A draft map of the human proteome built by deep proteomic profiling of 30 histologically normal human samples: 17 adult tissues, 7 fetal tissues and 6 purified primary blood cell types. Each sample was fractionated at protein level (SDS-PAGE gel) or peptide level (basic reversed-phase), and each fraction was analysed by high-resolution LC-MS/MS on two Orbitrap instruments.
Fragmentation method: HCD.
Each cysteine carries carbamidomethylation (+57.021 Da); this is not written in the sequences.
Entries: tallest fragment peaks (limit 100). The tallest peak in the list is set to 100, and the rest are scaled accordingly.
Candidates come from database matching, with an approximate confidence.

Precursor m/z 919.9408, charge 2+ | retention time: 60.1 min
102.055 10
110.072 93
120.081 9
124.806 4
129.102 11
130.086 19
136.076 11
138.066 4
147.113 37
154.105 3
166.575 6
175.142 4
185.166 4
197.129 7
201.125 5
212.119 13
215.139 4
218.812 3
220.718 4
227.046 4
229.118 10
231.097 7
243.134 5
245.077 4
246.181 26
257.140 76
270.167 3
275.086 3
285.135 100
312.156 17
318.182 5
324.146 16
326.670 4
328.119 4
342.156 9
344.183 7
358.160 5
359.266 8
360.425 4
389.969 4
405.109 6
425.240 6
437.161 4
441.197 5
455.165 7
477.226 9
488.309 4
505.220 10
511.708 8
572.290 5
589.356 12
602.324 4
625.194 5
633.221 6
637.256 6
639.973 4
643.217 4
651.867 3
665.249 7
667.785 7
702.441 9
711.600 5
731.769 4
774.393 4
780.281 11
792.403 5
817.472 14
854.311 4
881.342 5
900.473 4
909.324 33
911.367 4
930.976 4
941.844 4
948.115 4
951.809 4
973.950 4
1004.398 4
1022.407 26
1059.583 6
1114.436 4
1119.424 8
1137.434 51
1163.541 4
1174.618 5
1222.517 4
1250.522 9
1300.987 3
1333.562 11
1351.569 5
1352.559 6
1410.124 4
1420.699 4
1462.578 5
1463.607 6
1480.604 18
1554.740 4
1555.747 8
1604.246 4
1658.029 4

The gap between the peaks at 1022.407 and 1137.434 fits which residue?
The spacing of 115.027 matches aspartate (D), whose residue mass is 115.027.

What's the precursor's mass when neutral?
Neutral mass = 2 × (m/z − 1.00728) = 1837.867 Da.

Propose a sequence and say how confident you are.
HFGYCDEIDLTELVK - secure, 99%

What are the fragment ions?
immonium E at 102.055, immonium H at 110.072, immonium F at 120.081, y1-H2O at 129.102, y1-NH3 at 130.086, immonium Y at 136.076, y1 at 147.113, internal-LT-H2O at 197.129, internal-ID-CO at 201.125, internal-LT at 215.139, internal-ID at 229.118, internal-TE at 231.097, internal-EI at 243.134, internal-DE at 245.077, y2 at 246.181, a2 at 257.140, b2 at 285.135, b3-H2O at 324.146, b3 at 342.156, internal-LTE at 344.183, internal-DEI at 358.160, y3 at 359.266, internal-CDE at 405.109, b7 2+ at 455.165, a4 at 477.226, y4 at 488.309, b4 at 505.220, b8 2+ at 511.708, y5 at 589.356, a5 at 637.256, b5 at 665.249, y6 at 702.441, b6 at 780.281, y7 at 817.472, b7 at 909.324, b8-H2O at 1004.398, b8 at 1022.407, y9 at 1059.583, b9-H2O at 1119.424, b9 at 1137.434, y10 at 1174.618, a10 at 1222.517, b10 at 1250.522, b11-H2O at 1333.562, b11 at 1351.569, b12 at 1480.604, y13 at 1554.740

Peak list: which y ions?
y1, y2, y3, y4, y5, y6, y7, y9, y10 and y13.